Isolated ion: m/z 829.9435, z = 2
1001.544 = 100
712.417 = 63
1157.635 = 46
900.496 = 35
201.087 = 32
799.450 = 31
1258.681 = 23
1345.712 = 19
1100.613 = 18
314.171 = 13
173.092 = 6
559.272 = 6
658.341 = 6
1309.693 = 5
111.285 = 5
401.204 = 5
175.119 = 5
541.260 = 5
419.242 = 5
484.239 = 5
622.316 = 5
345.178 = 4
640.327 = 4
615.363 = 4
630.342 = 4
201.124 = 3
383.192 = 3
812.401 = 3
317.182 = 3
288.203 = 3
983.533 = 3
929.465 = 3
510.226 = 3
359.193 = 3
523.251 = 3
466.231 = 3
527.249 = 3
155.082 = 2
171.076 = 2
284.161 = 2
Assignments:
- a2, 173.09
- y1, 175.12
- b2, 201.09
- int. LS, 201.12
- y2, 288.20
- b3, 314.17
- int. STGV, 345.18
- int. LSTG, 359.19
- b4-H2O, 383.19
- b4, 401.20
- y3, 419.24
- b5-H2O, 484.24
- b6-H2O, 541.26
- b6, 559.27
- y5, 615.36
- a7, 630.34
- b7-H2O, 640.33
- b7, 658.34
- y6, 712.42
- y7, 799.45
- y8, 900.50
- b10-H2O, 929.47
- y9-H2O, 983.53
- y9, 1001.54
- y10, 1100.61
- y11, 1157.64
- y12, 1258.68
- y13, 1345.71
Proposed peptides: {"AELSTGVTTSPPVMLR": "firm, 99%"}
Mods: none
Molecular formula: C71H123N19O24S
Bond coverage: 13 of 15
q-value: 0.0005
Protein: Sialic acid binding Ig like lectin 1 (Siglec1, A0ABK0M248)
Protein positions: 1511-1526
Residues the ladder does not order: A1-E2, P12-V13

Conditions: The sample was taken from Rattus norvegicus. The sample: material: decellularized polycaprolactone fiber reinforced biotube. The digestion used trypsin. Acquisition: HCD on Orbitrap Fusion.